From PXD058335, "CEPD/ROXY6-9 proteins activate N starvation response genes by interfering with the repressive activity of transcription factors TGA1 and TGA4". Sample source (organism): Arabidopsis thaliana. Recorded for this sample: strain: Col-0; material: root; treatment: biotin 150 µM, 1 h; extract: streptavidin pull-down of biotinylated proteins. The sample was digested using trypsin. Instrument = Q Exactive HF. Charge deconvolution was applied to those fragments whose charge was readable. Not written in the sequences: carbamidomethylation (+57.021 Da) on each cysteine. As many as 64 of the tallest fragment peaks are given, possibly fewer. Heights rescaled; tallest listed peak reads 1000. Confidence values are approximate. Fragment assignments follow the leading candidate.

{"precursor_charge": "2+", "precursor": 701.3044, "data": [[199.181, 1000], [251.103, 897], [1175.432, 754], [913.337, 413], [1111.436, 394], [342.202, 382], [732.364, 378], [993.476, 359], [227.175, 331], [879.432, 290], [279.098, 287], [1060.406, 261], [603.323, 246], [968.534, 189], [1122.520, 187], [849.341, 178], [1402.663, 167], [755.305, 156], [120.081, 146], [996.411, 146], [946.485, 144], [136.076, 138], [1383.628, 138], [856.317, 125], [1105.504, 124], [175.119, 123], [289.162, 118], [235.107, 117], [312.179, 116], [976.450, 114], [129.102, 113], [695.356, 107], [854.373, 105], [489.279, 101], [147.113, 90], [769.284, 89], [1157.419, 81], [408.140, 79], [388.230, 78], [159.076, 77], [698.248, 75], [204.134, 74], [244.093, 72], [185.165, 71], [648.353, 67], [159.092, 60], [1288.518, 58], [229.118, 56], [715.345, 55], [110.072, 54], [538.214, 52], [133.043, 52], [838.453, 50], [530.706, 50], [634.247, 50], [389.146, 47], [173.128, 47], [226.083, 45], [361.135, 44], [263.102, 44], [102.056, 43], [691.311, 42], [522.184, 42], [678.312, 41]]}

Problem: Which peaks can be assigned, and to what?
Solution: imm E at 102.06, imm F at 120.08, y1-H2O+ at 129.10, imm C(cam) at 133.04, y1+ at 147.11, a2+ at 199.18, b2+ at 227.18, b3+ at 342.20, y9++ at 530.71, y4+ at 538.21, y5-CH4SO+ at 634.25, y5+ at 698.25, y6+ at 769.28, y8-CH4SO+ at 849.34, y7+ at 856.32, y8+ at 913.34, y9-CH4SO+ at 996.41, y9+ at 1060.41, y10-CH4SO+ at 1111.44, y10-H2O+ at 1157.42, y10+ at 1175.43, y11+ at 1288.52

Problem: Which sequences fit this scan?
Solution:
1) IIDFGSACM[Oxidation]EDK	0.99

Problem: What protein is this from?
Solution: Dual specificity protein kinase YAK1 homolog (YAK1, Q8RWH3), residues 268 to 279; number of other genes with the same peptide: 2.

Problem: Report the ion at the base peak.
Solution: That's a2+ at m/z 199.181, in other words the first 2 residues (II), charge 1+, minus CO.

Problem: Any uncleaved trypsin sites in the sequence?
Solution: None were missed.

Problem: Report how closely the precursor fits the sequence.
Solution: The error is -0.7 ppm relative to the theoretical m/z of 701.3049.